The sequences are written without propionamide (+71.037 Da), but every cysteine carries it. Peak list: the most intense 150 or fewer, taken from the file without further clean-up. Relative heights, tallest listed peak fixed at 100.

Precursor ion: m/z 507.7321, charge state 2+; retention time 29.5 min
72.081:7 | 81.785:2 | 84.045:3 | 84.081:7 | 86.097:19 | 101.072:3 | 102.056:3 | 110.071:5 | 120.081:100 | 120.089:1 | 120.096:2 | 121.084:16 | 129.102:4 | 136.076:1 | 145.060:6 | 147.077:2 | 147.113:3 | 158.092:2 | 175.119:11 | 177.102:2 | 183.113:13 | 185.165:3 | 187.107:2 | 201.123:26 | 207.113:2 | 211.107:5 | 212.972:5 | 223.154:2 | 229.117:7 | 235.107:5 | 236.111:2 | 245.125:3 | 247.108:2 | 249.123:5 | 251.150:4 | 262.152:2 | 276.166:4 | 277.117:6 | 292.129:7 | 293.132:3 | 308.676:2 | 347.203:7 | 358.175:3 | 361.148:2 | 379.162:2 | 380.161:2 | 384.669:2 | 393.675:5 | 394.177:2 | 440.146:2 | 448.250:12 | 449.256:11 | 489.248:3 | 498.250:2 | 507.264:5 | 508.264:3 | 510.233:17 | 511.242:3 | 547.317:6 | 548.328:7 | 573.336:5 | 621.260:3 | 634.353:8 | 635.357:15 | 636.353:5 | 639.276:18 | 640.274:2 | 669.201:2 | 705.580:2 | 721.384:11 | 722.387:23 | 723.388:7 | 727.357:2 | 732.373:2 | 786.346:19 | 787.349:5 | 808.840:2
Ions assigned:
175.12 y1
276.17 y2
347.20 y3
510.23 y4
639.28 y5
786.35 y6
393.68 y6++
229.12 b2
158.09 y1-NH3
247.11 y4-NH3++
621.26 y5-H2O
384.67 y6-H2O++
211.11 b2-H2O
358.18 b3-H2O
102.06 a1
201.12 a2
249.12 internal FE-CO
277.12 internal FE
440.15 internal FEM(+31.99)
72.08 Imm-V
84.05 Imm-E-H2O
120.08 Imm-F
121.08 Imm-F isotope
394.18 y6++ isotope
640.27 y5 isotope
787.35 y6 isotope
Interpretation: EVFEM(+31.99)ATR (strong)
Mods: dioxidation on M5; Elemental formula: C42H67N11O16S; Precursor mass error: +0.8 ppm; Explained intensity: 53%; Observed mass: 1013.450 Da; Stretches of unproven order: E1-V2

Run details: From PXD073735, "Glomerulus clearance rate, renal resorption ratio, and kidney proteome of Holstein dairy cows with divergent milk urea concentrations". In terms of species, the sample is from Bos taurus. Recorded for this sample: strain: German Holstein; material: kidney cortex and medulla; medium: total mixed ration, 15% crude protein. The peptides result from digestion with trypsin. The experiment used Q Exactive HF as its mass spectrometer.